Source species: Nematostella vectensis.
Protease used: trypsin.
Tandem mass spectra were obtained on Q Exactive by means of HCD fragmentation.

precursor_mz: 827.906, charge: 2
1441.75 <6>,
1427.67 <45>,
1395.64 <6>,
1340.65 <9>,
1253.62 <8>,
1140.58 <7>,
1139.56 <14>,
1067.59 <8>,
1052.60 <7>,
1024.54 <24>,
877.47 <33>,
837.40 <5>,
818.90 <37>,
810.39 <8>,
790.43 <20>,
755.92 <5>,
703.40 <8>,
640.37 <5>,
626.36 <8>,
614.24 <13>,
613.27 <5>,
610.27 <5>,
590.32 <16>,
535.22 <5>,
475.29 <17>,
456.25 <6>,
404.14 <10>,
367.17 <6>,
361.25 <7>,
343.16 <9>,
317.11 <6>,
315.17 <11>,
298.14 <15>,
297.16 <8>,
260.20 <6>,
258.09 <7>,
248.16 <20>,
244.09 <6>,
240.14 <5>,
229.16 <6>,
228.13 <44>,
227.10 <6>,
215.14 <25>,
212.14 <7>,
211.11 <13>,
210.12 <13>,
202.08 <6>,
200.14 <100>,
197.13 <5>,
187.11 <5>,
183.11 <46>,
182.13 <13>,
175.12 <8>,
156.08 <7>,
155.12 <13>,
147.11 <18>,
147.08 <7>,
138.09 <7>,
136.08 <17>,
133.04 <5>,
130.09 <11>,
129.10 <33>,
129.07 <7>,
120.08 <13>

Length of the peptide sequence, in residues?
The peptide is 15 residues long.

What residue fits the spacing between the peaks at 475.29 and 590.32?
Subtraction gives 115.03, which matches the residue mass of aspartate (D) (115.03).

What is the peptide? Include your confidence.
1) QVSSNDFSSLDNLTK (almost certain, 99%)

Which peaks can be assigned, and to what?
147.11 y1, 248.16 y2, 361.25 y3, 475.29 y4, 590.32 y5, 703.40 y6, 790.43 y7, 877.47 y8, 1024.54 y9, 1139.56 y10, 1340.65 y12, 1427.67 y13, 228.13 b2, 315.17 b3, 129.10 y1-H2O, 130.09 y1-NH3, 210.12 b2-H2O, 211.11 b2-NH3, 297.16 b3-H2O, 298.14 b3-NH3, 614.24 b6-NH3, 200.14 a2, 818.90 p-H2O²⁺, 187.11 internal VS, 197.13 internal LT-H2O, 202.08 internal SN, 215.14 internal LT, 317.11 internal SND, 343.16 internal LDN, 404.14 internal SSND, 456.25 internal LDNL, 120.08 imm(F)